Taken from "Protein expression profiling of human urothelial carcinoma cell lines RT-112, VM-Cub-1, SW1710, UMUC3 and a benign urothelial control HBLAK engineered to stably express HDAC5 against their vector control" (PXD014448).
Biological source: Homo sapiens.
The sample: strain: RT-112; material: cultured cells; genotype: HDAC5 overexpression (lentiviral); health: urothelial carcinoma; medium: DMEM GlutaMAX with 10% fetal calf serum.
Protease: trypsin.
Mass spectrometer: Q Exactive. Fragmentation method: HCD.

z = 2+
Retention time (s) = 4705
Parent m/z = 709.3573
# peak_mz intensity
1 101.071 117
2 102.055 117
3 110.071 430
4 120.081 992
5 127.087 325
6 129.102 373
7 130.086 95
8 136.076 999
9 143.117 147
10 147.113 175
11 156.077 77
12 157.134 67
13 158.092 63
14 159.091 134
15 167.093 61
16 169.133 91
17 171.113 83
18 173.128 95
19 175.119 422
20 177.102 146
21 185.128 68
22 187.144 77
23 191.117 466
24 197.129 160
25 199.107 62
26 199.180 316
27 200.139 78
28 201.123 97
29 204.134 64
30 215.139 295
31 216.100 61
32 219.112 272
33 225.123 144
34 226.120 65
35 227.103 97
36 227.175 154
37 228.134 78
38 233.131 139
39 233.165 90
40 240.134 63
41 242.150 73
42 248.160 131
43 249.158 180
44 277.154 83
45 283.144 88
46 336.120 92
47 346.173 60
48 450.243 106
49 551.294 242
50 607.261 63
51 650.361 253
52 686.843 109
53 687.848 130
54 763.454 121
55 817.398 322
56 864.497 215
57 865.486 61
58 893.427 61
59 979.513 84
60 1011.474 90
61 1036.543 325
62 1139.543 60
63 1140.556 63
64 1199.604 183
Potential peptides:
- AFYGDTLVTGFAR (prob. 0.99)
Molecular formula: C66H96N16O19 | Calculated mass: 1416.7038 Da | Error: -2.6 ppm | Share of listed intensity explained: 49% | Cleavages seen: 8 of 12 | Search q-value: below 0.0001 | Protein match: Methylcrotonoyl-CoA carboxylase beta chain, mitochondrial (MCCC2, Q9HCC0)
Peak assignments: 120.08 is Imm-F | 136.08 is Imm-Y | 158.09 is y1-NH3 | 173.13 is int VT-CO | 175.12 is y1 | 187.14 is int TL-CO | 191.12 is a2 | 197.13 is int TL-H2O | 201.12 is int VT | 215.14 is int TL | 219.11 is b2 | 336.12 is int YGD | 450.24 is y4 | 551.29 is y5 | 650.36 is y6 | 864.50 is y8 | 979.51 is y9 | 1036.54 is y10 | 1199.60 is y11